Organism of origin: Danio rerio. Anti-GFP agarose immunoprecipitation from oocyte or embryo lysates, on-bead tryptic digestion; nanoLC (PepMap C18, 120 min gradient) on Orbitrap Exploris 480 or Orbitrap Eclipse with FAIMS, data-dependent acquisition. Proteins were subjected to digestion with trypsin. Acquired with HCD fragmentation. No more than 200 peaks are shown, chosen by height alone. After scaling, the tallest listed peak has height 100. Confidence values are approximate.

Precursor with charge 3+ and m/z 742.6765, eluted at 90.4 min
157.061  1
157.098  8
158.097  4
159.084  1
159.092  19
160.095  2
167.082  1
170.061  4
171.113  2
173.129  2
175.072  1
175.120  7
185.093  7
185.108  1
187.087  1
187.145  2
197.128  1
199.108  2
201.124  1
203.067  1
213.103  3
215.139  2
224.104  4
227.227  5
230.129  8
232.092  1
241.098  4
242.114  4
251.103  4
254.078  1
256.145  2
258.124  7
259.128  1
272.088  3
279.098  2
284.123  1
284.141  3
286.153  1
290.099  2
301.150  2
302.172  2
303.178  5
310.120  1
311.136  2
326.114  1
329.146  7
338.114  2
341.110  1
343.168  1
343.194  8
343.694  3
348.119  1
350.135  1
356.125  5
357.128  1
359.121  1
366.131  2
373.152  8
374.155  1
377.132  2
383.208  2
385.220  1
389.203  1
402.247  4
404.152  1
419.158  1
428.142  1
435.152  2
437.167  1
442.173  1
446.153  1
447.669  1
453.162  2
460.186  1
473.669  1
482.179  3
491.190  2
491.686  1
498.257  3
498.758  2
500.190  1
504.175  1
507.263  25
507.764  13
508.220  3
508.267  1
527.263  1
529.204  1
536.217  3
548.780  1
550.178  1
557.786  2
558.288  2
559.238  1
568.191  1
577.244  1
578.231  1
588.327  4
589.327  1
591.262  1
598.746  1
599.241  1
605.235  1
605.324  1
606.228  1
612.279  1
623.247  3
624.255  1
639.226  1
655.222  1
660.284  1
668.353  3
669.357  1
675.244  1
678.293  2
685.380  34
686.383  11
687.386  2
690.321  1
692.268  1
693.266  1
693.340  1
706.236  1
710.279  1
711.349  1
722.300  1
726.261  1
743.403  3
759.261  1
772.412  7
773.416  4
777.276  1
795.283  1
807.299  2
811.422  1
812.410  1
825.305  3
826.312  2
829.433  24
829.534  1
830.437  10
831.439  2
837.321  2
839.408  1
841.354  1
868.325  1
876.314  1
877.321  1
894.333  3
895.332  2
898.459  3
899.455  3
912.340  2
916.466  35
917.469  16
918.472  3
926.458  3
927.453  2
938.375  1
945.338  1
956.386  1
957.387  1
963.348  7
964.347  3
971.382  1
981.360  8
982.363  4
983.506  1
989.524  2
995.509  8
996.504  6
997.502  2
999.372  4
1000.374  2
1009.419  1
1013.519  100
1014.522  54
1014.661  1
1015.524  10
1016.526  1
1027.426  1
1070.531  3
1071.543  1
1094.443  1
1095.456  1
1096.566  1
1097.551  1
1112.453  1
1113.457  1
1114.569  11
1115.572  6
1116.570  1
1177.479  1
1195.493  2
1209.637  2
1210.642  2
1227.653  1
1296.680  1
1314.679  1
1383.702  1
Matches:
  WADYSSDSSLTPSGSPWVQR | very high
Chemical formula: C98H140N26O34
Theoretical neutral mass: 2225.0025 Da
Precursor error: +2.3 ppm
Explained intensity: 82%
Bond coverage: 18 of 19
Organism: Danio rerio
Order taken from the database: W1-A2
Assignments:
mz,ion
175.12,y_1
303.18,y_2
402.25,y_3
588.33,y_4
685.38,y_5
343.19,y_5²⁺
772.41,y_6
829.43,y_7
916.47,y_8
1013.52,y_9
507.26,y_9²⁺
1114.57,y_10
557.79,y_10²⁺
1227.65,y_11
1314.68,y_12
258.12,b_2
373.15,b_3
536.22,b_4
623.25,b_5
710.28,b_6
825.31,b_7
912.34,b_8
999.37,b_9
1112.45,b_10
286.15,y_2-NH3
385.22,y_3-NH3
668.35,y_5-NH3
811.42,y_7-H2O
812.41,y_7-NH3
898.46,y_8-H2O
995.51,y_9-H2O
498.26,y_9-H2O²⁺
1096.57,y_10-H2O
548.78,y_10-H2O²⁺
1209.64,y_11-H2O
605.32,y_11-H2O²⁺
1296.68,y_12-H2O
1383.70,y_13-H2O
605.24,b_5-H2O
692.27,b_6-H2O
807.30,b_7-H2O
894.33,b_8-H2O
981.36,b_9-H2O
1094.44,b_10-H2O
1195.49,b_11-H2O
230.13,a_2
508.22,a_4
971.38,a_9
157.06,internal SS-H2O
157.10,internal PS-CO
167.08,internal PS-H2O
171.11,internal TP-CO
173.13,internal SL-CO
175.07,internal SS
185.09,internal PS
187.15,internal LT-CO
197.13,internal LT-H2O
199.11,internal TP
201.12,internal SL
203.07,internal SD
215.14,internal LT
224.10,internal PSG-H2O
232.09,internal SGS
242.11,internal PSG
251.10,internal YS
256.15,internal PW-CO
272.09,internal SSD-H2O
279.10,internal DY
284.14,internal PW
290.10,internal SSD
302.17,internal SLT
329.15,internal PSGS
348.12,internal DYS-H2O
350.14,internal ADY
366.13,internal DYS
377.13,internal SSDS
383.21,internal PWV
389.20,internal SSLT
437.17,internal ADYS
453.16,internal DYSS
612.28,internal PSGSPW
159.09,imm. W
160.10,imm. W+i
259.13,b_2+i
343.69,y_5²⁺+i
374.16,b_3+i
498.76,y_9-H2O²⁺+i
507.76,y_9²⁺+i
508.27,y_9²⁺+2i
558.29,y_10²⁺+i
589.33,y_4+i
624.26,b_5+i
669.36,y_5-NH3+i
686.38,y_5+i
687.39,y_5+2i
773.42,y_6+i
826.31,b_7+i
830.44,y_7+i
831.44,y_7+2i
895.33,b_8-H2O+i
899.46,y_8-H2O+i
917.47,y_8+i
918.47,y_8+2i
982.36,b_9-H2O+i
1000.37,b_9+i
1014.52,y_9+i
1015.52,y_9+2i
1016.53,y_9+3i
1095.46,b_10-H2O+i
1113.46,b_10+i
1115.57,y_10+i
1116.57,y_10+2i
1210.64,y_11-H2O+i